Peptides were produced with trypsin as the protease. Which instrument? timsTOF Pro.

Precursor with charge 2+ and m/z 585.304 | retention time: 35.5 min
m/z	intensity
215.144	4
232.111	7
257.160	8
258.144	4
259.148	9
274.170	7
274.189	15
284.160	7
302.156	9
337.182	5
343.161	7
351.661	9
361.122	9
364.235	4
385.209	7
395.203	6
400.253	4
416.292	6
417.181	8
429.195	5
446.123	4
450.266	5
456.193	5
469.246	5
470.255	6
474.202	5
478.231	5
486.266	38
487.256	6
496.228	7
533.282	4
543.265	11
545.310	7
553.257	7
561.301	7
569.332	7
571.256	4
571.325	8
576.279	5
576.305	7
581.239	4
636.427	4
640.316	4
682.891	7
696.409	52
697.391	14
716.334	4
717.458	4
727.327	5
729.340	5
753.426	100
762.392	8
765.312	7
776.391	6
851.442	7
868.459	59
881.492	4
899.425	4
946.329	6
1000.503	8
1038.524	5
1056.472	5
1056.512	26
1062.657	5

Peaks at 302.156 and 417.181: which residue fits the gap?
The match is aspartate (D): gap 115.025, residue mass 115.027.

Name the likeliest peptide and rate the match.
LGMDGPLPDVR
Confidence: 99%
Also possible: none in contention

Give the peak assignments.
y2-NH3: 257.16
y2: 274.19
b3: 302.16
int GMDG: 361.12
b4: 417.18
b5-H2O: 456.19
y4-NH3: 469.25
b5: 474.20
y4: 486.27
a6: 543.27
b6: 571.26
precursor-H2O++: 576.31
y6: 696.41
y7: 753.43
y8-NH3: 851.44
y8: 868.46
y10-H2O: 1038.52
y10: 1056.51

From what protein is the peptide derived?
NarH, respiratory nitrate reductase, beta subunit (narH, Q577B3), residues 370 to 380.